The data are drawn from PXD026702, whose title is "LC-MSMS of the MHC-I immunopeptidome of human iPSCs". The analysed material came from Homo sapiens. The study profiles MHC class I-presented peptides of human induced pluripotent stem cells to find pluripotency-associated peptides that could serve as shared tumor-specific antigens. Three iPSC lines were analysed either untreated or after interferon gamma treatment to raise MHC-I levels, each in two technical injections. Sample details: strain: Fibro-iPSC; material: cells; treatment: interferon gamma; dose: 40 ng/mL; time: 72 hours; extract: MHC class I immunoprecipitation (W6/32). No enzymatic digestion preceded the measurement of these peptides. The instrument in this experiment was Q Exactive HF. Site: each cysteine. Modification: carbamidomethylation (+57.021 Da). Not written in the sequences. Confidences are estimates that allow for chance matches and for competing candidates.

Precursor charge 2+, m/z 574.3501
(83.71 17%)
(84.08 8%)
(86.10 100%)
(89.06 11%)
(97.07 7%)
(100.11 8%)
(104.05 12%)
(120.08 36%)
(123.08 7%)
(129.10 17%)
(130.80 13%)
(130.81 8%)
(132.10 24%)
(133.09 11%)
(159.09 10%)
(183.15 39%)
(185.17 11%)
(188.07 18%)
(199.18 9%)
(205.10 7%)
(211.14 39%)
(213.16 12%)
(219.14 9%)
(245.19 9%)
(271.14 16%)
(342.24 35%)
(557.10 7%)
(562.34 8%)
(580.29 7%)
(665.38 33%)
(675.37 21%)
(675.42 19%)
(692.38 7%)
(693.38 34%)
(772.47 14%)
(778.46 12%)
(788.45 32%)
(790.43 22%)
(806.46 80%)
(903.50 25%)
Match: MPLHTIIPLL 0.99
Mass error: +1.9 ppm
Explained intensity: 62%
Bonds covered: 5 of 9
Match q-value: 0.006
Species: Homo sapiens
Precursor neutral mass: 1146.686 Da
Order taken from the database: M1-T5
Matched peaks:
(83.71 17%) <unassigned>
(84.08 8%) <unassigned>
(86.10 100%) <imm(L/I)>
(89.06 11%) <unassigned>
(97.07 7%) <unassigned>
(100.11 8%) <unassigned>
(104.05 12%) <imm(M)>
(120.08 36%) <unassigned>
(123.08 7%) <unassigned>
(129.10 17%) <unassigned>
(130.80 13%) <unassigned>
(130.81 8%) <unassigned>
(132.10 24%) <y1>
(133.09 11%) <unassigned>
(159.09 10%) <unassigned>
(183.15 39%) <internal-PL-CO>
(185.17 11%) <unassigned>
(188.07 18%) <unassigned>
(199.18 9%) <unassigned>
(205.10 7%) <unassigned>
(211.14 39%) <internal-PL>
(213.16 12%) <unassigned>
(219.14 9%) <unassigned>
(245.19 9%) <y2>
(271.14 16%) <unassigned>
(342.24 35%) <y3>
(557.10 7%) <unassigned>
(562.34 8%) <internal-PLHTI>
(580.29 7%) <b5>
(665.38 33%) <a6>
(675.37 21%) <b6-H2O>
(675.42 19%) <internal-PLHTII>
(692.38 7%) <unassigned>
(693.38 34%) <b6>
(772.47 14%) <unassigned>
(778.46 12%) <a7>
(788.45 32%) <b7-H2O>
(790.43 22%) <unassigned>
(806.46 80%) <b7>
(903.50 25%) <unassigned>